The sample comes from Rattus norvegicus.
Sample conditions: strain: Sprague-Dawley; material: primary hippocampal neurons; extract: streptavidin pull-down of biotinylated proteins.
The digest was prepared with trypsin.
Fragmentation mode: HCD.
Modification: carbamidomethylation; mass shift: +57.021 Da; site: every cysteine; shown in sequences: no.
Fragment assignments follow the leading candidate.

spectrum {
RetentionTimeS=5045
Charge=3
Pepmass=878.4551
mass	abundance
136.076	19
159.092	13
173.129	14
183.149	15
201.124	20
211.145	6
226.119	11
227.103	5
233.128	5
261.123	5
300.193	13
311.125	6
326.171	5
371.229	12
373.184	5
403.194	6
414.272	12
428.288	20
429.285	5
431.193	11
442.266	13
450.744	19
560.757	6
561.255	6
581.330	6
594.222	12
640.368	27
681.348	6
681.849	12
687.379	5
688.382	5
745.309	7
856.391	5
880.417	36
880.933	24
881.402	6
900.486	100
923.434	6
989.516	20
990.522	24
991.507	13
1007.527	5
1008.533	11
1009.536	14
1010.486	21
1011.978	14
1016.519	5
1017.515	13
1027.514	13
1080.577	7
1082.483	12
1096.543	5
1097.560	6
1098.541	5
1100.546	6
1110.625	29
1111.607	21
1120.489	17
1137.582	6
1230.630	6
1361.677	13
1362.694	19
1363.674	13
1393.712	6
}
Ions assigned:
428.288	y4
640.368	y6 +PD
900.486	y8 +PY
450.744	y8++
1110.625	y10 +PI
1096.543	y20++
201.124	b2 +SL
300.193	b3 +V
371.229	b4 +A
442.266	b5 +A
173.129	a2
414.272	a5
326.171	int PVE
136.076	imm Y
Possible peptides:
1) SLVAAPVEIAECGPEPIPYPDPALK (confidence 90%)
Formula: C120H189N27O37S; Calculated monoisotopic mass: 2632.3458 Da; Precursor mass error: -0.9 ppm; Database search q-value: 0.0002; Protein: Neurobeachin (Nbea, A0A8I6AP41); Residues: 1738-1762; Stretches of unproven order: S1-L2, P6-E15, P16-I17, P18-Y19, P20-D21, P22-K25